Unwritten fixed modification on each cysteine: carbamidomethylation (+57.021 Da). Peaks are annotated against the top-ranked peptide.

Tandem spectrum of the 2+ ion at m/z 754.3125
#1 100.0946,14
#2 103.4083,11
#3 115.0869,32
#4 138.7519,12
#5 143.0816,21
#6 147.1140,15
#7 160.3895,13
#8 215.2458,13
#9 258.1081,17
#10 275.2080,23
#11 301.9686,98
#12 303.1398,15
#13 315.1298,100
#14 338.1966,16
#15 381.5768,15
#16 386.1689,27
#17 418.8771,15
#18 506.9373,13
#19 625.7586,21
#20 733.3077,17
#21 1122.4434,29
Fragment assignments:
- 147.1140: y1+
- 275.2080: y2+
- 1122.4434: y10+
- 625.7586: y12++
- 143.0816: b1+
- 258.1081: b2+
- 315.1298: b3+
- 386.1689: b4+
- 115.0869: a1+
Rank 1: (carb)-VDGAGSDDEDNDKK
How sure: 40%
Could also be: n/a

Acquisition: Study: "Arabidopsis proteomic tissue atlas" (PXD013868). Sample organism: Arabidopsis thaliana. Recorded for this sample: strain: Columbia-0; genotype: wild type. For digestion, trypsin was used. Instrument used: Q Exactive HF. Fragmentation used: HCD.